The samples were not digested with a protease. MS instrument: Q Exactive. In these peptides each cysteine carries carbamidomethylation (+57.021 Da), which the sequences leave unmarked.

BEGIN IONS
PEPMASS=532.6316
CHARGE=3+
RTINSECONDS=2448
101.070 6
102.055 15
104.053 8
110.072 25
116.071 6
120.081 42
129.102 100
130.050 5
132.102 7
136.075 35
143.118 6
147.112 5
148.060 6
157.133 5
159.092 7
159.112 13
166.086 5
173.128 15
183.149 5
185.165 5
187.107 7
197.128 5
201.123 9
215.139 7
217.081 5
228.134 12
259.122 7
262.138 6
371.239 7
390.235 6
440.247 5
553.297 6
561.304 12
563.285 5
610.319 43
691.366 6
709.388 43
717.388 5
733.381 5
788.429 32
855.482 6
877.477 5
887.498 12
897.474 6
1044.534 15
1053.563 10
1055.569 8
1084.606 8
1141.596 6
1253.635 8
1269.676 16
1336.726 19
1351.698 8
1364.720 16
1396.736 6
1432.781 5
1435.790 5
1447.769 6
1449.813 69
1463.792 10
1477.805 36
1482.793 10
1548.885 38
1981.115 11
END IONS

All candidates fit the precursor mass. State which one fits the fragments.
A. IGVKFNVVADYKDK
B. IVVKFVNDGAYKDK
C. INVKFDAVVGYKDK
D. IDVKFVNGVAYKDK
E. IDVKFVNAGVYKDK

It's C: INVKFDAVVGYKDK.

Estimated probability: 0.99
Assigned peaks: 120.081 (immonium F) | 129.102 (y1-18) | 136.075 (immonium Y) | 147.112 (y1) | 187.107 (y3-17^2) | 228.134 (b2) | 262.138 (y2) | 390.235 (y3) | 440.247 (y8^2) | 553.297 (y4) | 610.319 (y5) | 709.388 (y6) | 717.388 (b6) | 733.381 (y13-17^2) | 788.429 (b7) | 887.498 (b8) | 1141.596 (y10) | 1269.676 (y11) | 1482.793 (y13)